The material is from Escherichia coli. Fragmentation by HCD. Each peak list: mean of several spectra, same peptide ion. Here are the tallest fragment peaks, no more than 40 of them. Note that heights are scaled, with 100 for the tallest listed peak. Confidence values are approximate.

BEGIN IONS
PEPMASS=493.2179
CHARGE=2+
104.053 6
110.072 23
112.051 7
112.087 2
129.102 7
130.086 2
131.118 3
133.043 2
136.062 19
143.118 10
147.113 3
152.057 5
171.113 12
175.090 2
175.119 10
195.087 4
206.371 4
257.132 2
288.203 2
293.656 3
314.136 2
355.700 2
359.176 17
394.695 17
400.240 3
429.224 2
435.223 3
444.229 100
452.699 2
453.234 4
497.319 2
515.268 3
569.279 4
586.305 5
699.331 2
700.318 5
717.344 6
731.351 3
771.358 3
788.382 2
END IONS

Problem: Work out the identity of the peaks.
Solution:
y1 175.119
b2 171.113
y3-H3PO4 400.240
y4-H3PO4 515.268
y5-H3PO4 586.305
y5-H3PO4(2+) 293.656
y6-H3PO4 717.344
y6-H3PO4(2+) 359.176
y7-H3PO4 788.382
y7-H3PO4(2+) 394.695
a2 143.118
parent-H3PO4(2+) 444.229
imm M 104.053
imm R-NH3 112.087

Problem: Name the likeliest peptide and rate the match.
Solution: VAMADS(ph)RR
Conf.: confident